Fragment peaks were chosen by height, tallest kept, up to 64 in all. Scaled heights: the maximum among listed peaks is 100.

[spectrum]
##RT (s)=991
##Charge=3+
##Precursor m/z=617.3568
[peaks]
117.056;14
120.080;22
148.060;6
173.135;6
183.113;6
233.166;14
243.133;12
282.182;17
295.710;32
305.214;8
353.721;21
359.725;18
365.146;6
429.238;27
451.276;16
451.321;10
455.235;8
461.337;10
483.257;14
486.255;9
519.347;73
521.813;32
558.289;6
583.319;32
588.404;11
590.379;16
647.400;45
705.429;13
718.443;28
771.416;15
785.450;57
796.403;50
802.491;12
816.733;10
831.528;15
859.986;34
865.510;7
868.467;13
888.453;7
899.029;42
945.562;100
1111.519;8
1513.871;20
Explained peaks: 945.562 b6, 519.347 b2, 718.443 b4, 120.080 Imm-F, 590.379 b3, 831.528 b5, 305.214 whole tag
ID: [TMTpro]-TLAQLNPESSLFII (good)
Formula: C79[13C]7H141N17[15N]2O25
Theoretical neutral mass: 1849.0522 Da
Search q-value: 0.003
From protein: Glucose-6-phosphate isomerase (GPI, P06744)
Observed mass: 1849.049 Da
Residues the ladder does not order: T1-L2, P7-I14

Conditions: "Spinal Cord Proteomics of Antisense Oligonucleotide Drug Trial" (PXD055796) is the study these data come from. The specimen is from Homo sapiens. Experimental condition: run type: fraction series; material: spinal cord tissue; extract: high-pH reversed-phase peptide fraction; fraction: 06. Enzyme used for proteolysis: trypsin. Instrument and fragmentation method: Orbitrap Astral, HCD.